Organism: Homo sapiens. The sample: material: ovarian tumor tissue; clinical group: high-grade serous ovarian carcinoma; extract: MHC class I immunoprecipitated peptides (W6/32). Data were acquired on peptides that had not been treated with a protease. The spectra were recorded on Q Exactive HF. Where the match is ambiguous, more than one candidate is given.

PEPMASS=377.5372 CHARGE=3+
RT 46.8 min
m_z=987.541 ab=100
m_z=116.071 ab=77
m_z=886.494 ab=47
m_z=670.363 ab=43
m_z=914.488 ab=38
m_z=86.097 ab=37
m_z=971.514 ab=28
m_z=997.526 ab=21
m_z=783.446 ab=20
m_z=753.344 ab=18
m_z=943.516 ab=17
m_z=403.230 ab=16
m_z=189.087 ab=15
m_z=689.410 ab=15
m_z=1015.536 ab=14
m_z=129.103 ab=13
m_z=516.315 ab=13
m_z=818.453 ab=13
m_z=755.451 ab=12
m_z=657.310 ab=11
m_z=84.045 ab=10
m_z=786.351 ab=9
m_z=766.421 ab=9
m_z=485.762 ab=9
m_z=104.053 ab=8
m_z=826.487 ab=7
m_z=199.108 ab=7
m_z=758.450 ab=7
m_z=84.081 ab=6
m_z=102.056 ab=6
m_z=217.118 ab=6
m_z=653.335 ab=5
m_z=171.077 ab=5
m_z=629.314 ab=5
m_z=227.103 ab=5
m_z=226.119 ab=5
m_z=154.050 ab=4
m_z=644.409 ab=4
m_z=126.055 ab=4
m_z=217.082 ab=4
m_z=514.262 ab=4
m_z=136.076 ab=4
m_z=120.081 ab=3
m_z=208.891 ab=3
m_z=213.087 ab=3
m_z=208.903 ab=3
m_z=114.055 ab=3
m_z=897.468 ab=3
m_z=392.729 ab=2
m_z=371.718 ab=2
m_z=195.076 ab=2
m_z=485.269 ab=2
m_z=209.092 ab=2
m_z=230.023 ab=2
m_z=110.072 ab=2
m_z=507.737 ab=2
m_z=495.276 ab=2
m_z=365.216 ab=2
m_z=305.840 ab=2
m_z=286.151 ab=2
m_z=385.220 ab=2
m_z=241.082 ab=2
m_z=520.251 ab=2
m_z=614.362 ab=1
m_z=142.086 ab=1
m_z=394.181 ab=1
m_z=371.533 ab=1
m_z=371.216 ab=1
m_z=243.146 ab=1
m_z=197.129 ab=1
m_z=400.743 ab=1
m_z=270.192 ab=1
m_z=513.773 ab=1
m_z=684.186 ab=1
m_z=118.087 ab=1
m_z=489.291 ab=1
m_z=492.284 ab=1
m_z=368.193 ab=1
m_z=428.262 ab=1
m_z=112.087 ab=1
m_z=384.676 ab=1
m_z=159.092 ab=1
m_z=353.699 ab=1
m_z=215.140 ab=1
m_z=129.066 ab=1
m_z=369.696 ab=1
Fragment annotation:
84.045  imm(E-H2O)
86.097  imm(L/I)
102.056  imm(E)
104.053  imm(M)
112.087  imm(R-NH3)
116.071  y1
199.108  y2-H2O
217.118  y2
286.151  b2
368.193  b3-NH3
371.533  parent-H2O 3+
385.220  b3
514.262  b4
653.335  b5-NH3
670.363  b5
755.451  a6
766.421  b6-NH3
783.446  b6
886.494  a7
897.468  b7-NH3
914.488  b7
987.541  a8
997.526  b8-H2O
1015.536  b8
Candidates, best first:
- REVERLMTP: 99%
Formula: C47H83N15O15S | Precursor error: -1.4 ppm | Share of listed intensity explained: 61% | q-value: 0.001 | Source protein: Fatty-acid amide hydrolase 1 (FAAH, O00519) | Organism: Homo sapiens | Measured neutral mass: 1129.590 Da